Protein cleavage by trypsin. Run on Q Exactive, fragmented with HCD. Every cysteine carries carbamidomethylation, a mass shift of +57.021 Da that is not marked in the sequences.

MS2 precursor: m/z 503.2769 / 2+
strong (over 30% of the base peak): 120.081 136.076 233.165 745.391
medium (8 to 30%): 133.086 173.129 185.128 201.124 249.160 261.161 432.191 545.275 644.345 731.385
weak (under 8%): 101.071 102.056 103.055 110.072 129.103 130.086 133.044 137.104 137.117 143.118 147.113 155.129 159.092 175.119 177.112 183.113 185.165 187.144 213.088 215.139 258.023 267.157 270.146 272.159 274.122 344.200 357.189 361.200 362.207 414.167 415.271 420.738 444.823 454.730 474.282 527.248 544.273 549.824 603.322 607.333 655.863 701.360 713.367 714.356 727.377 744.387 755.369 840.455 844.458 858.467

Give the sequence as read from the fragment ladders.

The uncharged mass of the precursor at m/z 503.2769 (2+) is 1004.539 Da.

y ladder from the C-terminus, baseline water + proton = 19.018:
y1 185.128: +166.110 = R(+10.01)
y2 272.159: +87.031 = S
y3 432.191: +160.032 = C(+57.02)
y4 545.275: +113.084 = L/I
y5 644.345: +99.070 = V
y6 745.391: +101.046 = T
y7 858.467: +113.076 = L/I
What is left from the last y ion to MH+: 147.08 = F

Take a proton (1.007) as the start and read the b series from the N-terminus:
b2 261.161: +260.154 = possibly F + L/I
b3 362.207: +101.046 = T

The spectrum matches FLTVLCSR(+10), whose calculated mass is 1004.535 Da. Telling L from I takes more than these masses.

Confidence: 0.99
Assigned peaks: 120.081 F immonium, 745.391 y6, 233.165 a2, 545.275 y4, 173.129 int. TV-CO, 644.345 y5, 261.161 b2, 201.124 int. TV, 185.128 y1, 432.191 y3, 344.200 b3-H2O, 215.139 int. LT, 858.467 y7, 362.207 b3, 183.113 int. TV-H2O, 274.122 int. LC, 133.044 C(cam) immonium, 272.159 y2, 840.455 y7-H2O, 727.377 y6-H2O, 420.738 y7-H2O++, 187.144 int. LT-CO